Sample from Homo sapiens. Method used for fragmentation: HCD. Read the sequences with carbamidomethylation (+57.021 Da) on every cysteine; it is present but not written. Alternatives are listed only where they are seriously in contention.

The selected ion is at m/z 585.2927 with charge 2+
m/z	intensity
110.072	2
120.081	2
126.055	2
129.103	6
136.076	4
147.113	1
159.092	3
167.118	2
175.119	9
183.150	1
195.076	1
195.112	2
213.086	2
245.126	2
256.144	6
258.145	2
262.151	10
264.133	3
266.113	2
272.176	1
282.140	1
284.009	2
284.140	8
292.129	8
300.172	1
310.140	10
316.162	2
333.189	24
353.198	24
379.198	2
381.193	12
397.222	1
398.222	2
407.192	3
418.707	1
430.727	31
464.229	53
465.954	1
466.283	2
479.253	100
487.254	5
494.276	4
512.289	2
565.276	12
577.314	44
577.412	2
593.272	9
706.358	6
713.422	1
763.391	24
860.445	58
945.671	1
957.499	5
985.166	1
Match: [Gln->pyro-Glu]-QTPPWLMASR
Assignment confidence: very high
Runners-up: none found
Modified residues: cyclisation to pyroglutamate on the N-terminus | Calculated mass: 1168.5699 Da | Cleavages seen: 8 of 9 | Source protein: Synaptotagmin-17 (SYT17, Q9BSW7) | Residues: 56-65 | Neutral mass: 1168.571 Da | Residues whose order the peaks leave open: Q1-T2
Fragment matches: imm. W at 159.092, PP-CO internal at 167.118, y1 at 175.119, b2-H2O at 195.076, PP internal at 195.112, b2 at 213.086, y2-NH3 at 245.126, PW-CO internal at 256.144, y2 at 262.151, WL-CO internal at 272.176, PW internal at 284.140, b3-H2O at 292.129, WL internal at 300.172, b3 at 310.140, y3-NH3 at 316.162, y3 at 333.189, a4 at 379.198, PPW internal at 381.193, PWL internal at 397.222, b4 at 407.192, y7++ at 430.727, y4 at 464.229, y8++ at 479.253, PPWL internal at 494.276, a5 at 565.276, y5 at 577.314, b5 at 593.272, b6 at 706.358, y6 at 763.391, y7 at 860.445, y8 at 957.499